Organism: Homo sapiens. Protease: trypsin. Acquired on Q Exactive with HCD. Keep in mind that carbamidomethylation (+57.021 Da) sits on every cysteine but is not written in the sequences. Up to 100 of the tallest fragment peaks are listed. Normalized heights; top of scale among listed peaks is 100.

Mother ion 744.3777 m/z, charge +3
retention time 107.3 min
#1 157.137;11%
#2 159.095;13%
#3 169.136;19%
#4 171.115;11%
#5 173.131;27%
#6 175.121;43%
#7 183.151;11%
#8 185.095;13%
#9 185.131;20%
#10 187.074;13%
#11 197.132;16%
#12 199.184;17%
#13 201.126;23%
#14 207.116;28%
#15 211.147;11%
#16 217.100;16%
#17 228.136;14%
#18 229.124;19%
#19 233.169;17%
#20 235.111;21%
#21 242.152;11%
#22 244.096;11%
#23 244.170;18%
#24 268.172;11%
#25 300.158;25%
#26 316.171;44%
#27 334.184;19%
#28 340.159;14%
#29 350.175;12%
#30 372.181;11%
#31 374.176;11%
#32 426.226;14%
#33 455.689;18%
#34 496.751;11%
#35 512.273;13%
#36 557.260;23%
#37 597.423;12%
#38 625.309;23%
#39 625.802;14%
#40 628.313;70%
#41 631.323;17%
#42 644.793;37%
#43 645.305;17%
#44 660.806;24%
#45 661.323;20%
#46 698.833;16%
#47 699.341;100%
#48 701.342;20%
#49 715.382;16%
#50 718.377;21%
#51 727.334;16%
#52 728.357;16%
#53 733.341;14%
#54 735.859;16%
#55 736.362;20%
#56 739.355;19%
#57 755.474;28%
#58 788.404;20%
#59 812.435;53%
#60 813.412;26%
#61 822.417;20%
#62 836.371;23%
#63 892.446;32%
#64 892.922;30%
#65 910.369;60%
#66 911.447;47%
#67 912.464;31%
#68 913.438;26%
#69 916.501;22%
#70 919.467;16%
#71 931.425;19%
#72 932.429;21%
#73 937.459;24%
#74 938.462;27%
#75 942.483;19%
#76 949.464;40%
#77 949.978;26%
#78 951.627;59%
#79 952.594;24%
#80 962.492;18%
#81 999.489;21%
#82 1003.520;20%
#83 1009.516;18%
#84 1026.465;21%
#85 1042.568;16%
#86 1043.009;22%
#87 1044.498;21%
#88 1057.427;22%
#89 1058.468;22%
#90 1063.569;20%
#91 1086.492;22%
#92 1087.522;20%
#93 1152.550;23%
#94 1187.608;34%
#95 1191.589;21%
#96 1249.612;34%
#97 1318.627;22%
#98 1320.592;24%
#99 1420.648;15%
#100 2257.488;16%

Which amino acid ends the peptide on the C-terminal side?
That is arginine (R).

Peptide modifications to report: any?
No modification to report.

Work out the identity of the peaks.
175.12 (y1 +R); 426.23 (y3 +NH); 557.26 (y4 +M); 628.31 (y5 +A); 699.34 (y6 +A); 350.18 (y6 2+); 812.44 (y7 +L); 1187.61 (y10 +FEV); 1318.63 (y11 +M); 728.36 (y12 2+ +H); 892.92 (y15 2+ +NSQ); 949.46 (y16 2+ +L); 235.11 (b2 +FS); 334.18 (b3 +V); 913.44 (b8); 1044.50 (b9 +M); 1191.59 (b10 +F); 1320.59 (b11 +E); 660.81 (b11 2+); 217.10 (b2-H2O); 316.17 (b3-H2O); 631.32 (b6-NH3); 1026.47 (b9-H2O); 701.34 (b12-H2O 2+); 207.12 (a2)

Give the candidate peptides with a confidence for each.
#1 FSVLNSQHMFEVLAAMNHR, 99%

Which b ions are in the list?
b2, b3, b8, b9, b10 and b11.

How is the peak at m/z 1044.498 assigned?
Peak m/z 1044.498 -> b9: the first 9 residues (FSVLNSQHM), charge 1+.